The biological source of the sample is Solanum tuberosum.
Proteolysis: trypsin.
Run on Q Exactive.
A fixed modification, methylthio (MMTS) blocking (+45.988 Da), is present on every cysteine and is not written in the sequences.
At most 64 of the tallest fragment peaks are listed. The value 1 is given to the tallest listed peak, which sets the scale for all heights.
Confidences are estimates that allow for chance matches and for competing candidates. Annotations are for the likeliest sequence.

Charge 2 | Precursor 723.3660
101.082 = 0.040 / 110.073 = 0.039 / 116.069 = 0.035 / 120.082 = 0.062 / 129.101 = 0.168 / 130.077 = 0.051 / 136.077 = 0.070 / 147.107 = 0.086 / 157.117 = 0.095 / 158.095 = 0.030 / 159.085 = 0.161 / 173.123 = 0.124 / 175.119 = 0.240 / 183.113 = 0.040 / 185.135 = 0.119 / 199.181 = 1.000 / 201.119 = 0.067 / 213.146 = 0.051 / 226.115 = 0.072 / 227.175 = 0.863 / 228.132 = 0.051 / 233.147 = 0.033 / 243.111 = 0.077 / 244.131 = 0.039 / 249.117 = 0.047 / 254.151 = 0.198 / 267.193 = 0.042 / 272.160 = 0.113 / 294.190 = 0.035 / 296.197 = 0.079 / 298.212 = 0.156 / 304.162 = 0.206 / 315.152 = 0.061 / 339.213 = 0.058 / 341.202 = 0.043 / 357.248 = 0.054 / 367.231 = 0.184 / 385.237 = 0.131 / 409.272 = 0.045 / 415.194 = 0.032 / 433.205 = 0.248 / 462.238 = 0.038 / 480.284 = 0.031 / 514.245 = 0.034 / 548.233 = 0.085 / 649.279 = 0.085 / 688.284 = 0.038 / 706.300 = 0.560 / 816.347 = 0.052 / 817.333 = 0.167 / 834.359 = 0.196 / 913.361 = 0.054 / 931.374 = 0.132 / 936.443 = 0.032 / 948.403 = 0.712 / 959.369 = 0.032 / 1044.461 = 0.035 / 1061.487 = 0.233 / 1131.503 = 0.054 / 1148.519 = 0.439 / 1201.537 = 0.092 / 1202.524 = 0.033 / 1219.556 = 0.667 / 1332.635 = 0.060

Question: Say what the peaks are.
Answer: {"158.095": "y1-NH3", "175.119": "y1", "199.181": "a2", "227.175": "b2", "228.132": "internal LN", "243.111": "internal NQ", "254.151": "internal LAS-H2O", "272.160": "internal LAS", "298.212": "b3", "304.162": "y2", "367.231": "b4-H2O", "415.194": "y3-H2O", "433.205": "y3", "548.233": "y4", "649.279": "y5", "688.284": "y6-H2O", "706.300": "y6", "816.347": "y7-H2O", "817.333": "y7-NH3", "834.359": "y7", "931.374": "y8-NH3", "948.403": "y8", "1044.461": "y9-NH3", "1061.487": "y9", "1148.519": "y10", "1201.537": "y11-H2O", "1202.524": "y11-NH3", "1219.556": "y11", "1332.635": "y12"}

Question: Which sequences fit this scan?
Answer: ILASLNQGTDEER
P(correct): 0.99

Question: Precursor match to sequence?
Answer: The error is +1.1 ppm, given a calculated m/z of 723.3652.